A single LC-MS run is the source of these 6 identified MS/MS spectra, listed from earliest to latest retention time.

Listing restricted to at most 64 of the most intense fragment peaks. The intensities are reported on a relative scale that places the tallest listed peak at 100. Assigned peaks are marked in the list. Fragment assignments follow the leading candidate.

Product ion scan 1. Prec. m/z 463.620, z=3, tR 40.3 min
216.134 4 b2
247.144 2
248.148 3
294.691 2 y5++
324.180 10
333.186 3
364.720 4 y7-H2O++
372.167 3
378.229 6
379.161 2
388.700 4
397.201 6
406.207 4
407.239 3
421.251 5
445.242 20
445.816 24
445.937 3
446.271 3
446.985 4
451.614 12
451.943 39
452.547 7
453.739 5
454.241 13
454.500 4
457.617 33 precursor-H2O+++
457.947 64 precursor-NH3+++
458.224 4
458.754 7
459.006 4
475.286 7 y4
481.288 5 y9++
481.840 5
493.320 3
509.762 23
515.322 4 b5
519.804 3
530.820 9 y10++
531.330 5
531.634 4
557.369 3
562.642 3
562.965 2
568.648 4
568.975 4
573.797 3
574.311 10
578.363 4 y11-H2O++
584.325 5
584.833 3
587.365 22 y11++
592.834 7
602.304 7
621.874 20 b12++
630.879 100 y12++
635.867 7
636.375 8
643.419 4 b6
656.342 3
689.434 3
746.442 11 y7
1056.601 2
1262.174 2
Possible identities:
1. KSLVSKGTLVQTK (secure)
Molecular formula: C61H113N17O19

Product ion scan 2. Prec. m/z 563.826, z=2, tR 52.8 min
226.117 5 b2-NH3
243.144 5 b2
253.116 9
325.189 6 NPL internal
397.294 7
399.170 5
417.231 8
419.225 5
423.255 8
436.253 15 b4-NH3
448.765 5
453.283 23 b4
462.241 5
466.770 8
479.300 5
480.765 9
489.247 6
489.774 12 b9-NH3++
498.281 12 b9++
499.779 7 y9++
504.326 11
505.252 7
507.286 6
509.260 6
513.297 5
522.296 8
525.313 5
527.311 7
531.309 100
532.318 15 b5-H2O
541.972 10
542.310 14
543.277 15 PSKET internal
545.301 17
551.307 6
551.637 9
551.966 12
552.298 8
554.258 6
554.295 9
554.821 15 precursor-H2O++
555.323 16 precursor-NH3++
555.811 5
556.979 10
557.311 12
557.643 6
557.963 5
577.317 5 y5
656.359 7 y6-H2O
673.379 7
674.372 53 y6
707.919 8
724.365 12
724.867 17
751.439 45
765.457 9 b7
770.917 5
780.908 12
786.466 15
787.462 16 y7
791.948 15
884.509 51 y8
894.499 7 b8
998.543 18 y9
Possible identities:
1. KNPLPSKETI (secure)
Molecular formula: C50H87N13O16 | Protein match: Thymosin beta-4 (TMSB4X, P62328)

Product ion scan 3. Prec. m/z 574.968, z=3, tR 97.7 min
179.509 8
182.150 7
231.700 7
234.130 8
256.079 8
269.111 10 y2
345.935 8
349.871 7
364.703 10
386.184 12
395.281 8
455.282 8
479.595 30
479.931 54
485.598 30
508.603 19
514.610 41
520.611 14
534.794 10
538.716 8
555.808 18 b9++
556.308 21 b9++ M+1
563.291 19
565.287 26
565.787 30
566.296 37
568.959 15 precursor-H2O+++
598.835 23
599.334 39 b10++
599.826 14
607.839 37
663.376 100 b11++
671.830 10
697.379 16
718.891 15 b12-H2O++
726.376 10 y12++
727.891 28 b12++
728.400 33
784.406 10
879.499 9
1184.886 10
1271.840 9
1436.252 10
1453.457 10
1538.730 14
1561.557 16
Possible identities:
1. RDWLRVVANSKESY (probable)
Molecular formula: C76H119N23O23 | Protein match: Large ribosomal subunit protein eL22 (RPL22, P35268)

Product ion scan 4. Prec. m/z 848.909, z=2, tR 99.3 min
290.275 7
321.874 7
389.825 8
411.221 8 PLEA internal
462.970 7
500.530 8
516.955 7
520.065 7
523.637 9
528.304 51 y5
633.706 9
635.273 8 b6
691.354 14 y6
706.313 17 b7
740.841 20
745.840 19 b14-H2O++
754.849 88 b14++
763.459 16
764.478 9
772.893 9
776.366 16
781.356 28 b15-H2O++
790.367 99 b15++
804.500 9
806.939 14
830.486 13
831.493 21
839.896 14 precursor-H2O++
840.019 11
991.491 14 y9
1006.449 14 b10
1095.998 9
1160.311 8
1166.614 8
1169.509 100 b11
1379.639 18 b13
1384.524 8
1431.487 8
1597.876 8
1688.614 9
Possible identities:
1. M(+15.99)LSGETAKGDYPLEAV (probable)
Molecular formula: C73H117N17O27S | Protein match: Pyruvate kinase PKM (PKM, P14618)

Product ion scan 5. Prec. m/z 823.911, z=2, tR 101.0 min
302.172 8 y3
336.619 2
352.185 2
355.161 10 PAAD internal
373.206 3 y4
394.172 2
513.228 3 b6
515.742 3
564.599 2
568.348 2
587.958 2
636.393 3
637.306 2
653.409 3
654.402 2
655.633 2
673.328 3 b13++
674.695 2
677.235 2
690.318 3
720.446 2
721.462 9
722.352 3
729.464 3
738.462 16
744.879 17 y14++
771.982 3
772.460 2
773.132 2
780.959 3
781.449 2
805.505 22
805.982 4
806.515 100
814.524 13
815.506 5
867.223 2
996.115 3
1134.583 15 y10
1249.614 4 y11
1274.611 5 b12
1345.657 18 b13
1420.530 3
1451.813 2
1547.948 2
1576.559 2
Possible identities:
1. SAPAADPPRYTFAPSV (probable)
Molecular formula: C75H111N19O23 | Protein match: PDZ and LIM domain protein 7 (PDLIM7, Q9NR12)

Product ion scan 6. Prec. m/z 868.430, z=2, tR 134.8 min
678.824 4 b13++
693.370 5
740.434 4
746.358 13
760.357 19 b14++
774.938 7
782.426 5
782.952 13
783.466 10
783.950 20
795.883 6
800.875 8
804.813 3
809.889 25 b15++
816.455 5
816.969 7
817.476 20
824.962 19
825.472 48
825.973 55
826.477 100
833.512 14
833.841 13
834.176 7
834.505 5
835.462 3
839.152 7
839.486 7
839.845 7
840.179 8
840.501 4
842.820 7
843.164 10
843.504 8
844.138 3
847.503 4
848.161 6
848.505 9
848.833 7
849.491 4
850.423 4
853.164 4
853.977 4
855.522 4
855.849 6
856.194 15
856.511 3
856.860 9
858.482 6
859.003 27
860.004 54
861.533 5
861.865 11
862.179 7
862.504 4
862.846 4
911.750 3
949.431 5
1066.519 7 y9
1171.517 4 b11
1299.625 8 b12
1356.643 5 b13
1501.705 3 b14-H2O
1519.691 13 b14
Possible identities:
1. EVAADALGEEWKGYVV (probable)
Molecular formula: C79H118N18O26 | Protein match: Small ribosomal subunit protein eS6 (RPS6, P62753)

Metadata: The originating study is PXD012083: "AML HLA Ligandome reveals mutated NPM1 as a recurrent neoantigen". The sample originates from Homo sapiens. The sample: material: peripheral blood mononuclear cells; clinical group: acute myeloid leukemia; extract: HLA-bound peptides (immunoprecipitation). Digestion enzyme: none used. Fragmented using CID.